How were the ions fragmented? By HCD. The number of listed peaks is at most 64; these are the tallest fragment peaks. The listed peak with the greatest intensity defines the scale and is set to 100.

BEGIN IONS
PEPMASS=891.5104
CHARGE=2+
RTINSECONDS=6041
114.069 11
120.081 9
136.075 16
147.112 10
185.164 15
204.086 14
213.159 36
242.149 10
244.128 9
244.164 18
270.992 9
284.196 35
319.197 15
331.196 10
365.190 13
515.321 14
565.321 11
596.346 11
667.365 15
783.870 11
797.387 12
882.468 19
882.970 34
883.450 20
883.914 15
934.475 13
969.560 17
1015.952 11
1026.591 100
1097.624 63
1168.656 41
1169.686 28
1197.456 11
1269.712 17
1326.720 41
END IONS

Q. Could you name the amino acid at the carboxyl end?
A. Lysine (K).

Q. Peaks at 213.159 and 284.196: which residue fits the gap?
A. The match is alanine (A): gap 71.037, residue mass 71.037.

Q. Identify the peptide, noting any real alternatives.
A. LVAATGTAAGGGGGLILASPK (99%)

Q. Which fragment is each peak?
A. 1026.591 is y12+; 1097.624 is y13+; 1168.656 is y14+; 1326.720 is y16+; 213.159 is b2+; 284.196 is b3+; 244.164 is y2+; 969.560 is y11+; 1269.712 is y15+; 185.164 is a2+; 667.365 is b8-H2O+; 515.321 is y5+; 596.346 is b7-H2O+; 331.196 is y3+; 147.112 is y1+; 242.149 is VAA internal; 244.128 is AAT internal

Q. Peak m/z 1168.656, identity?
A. Peak m/z 1168.656 -> y14+: the last 14 residues (AAGGGGGLILASPK), charge 1+.

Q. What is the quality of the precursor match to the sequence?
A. The theoretical m/z is 891.5096, which gives an error of +0.9 ppm.